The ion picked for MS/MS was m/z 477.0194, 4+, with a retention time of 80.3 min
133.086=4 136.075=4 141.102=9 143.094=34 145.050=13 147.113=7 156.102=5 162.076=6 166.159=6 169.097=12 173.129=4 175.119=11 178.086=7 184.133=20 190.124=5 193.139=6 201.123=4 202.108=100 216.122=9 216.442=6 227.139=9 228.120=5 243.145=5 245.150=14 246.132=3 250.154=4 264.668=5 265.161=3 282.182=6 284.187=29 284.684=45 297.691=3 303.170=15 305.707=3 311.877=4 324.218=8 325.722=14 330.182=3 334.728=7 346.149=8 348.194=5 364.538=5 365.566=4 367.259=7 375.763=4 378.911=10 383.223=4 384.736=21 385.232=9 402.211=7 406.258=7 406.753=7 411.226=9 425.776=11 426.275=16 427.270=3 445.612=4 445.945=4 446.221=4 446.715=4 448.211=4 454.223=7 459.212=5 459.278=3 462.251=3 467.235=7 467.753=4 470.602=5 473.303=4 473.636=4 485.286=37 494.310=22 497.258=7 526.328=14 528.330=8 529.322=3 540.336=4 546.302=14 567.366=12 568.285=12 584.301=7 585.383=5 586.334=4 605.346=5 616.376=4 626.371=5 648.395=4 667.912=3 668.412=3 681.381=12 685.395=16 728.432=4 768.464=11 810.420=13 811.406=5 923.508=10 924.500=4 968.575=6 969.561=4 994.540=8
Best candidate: ISSVQSIVPALEIANAHR, probability 0.90
Formula: C83H141N25O26
Theoretical neutral mass: 1904.0480 Da
Intensity explained: 11%
Bond coverage: 8 of 17
Protein: 60 kDa heat shock protein, mitochondrial (Hspd1, P63038)
Location: 251-268
Order not shown by the fragments: I1-S2, S3-V8, I13-A14, N15-H17
Interpreted peaks: 175.12 (y1) | 497.26 (y4) | 681.38 (y6) | 810.42 (y7) | 923.51 (y8) | 462.25 (y8^2) | 994.54 (y9) | 546.30 (y10^2) | 364.54 (y10^3) | 201.12 (b2) | 584.30 (b6-18) | 173.13 (a2)

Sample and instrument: The origin of the sample is Mus musculus. Recorded for this sample: strain: C57BL/6; material: jejunum enterocytes. The peptides come from proteins digested with trypsin. Fragment ions were generated by HCD.